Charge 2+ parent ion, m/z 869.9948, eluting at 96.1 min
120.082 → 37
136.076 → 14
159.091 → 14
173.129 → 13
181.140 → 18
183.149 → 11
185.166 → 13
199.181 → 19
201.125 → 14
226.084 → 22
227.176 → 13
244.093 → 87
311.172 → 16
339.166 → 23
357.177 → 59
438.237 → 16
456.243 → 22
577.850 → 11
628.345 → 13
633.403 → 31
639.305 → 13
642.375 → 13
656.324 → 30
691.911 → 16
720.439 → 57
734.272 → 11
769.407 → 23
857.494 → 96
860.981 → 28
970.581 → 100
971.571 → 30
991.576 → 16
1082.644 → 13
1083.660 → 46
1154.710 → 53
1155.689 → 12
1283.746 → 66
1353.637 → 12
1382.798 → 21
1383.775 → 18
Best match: ENIVEAIIHSPELIR[+6.0201] (confidence 0.99)
Error: +1.7 ppm | Matched intensity: 78% | Protein: Importin-7 (IPO7, O95373) | Position in protein: 93-107 | Precursor neutral mass: 1737.975 Da
Fragment assignments: y1+ = 181.140, y5+ = 633.403, y6+ = 720.439, y7+ = 857.494, y8+ = 970.581, y9+ = 1083.660, y10+ = 1154.710, y10++ = 577.850, y11+ = 1283.746, y11++ = 642.375, y12+ = 1382.798, y12++ = 691.911, b2+ = 244.093, b3+ = 357.177, b4+ = 456.243, b6+ = 656.324, b7+ = 769.407, b2-H2O+ = 226.084, b3-H2O+ = 339.166, b4-H2O+ = 438.237, b6-NH3+ = 639.305, prec-H2O++ = 860.981, int II-CO = 199.181, int II = 227.176

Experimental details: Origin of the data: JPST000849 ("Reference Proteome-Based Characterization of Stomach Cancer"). Material from Homo sapiens was analysed. Sample details: strain: SNU-16; material: cells; health: stomach cancer; fraction: fraction 6. Proteolytic enzyme: trypsin. Which instrument and fragmentation? Q Exactive and HCD.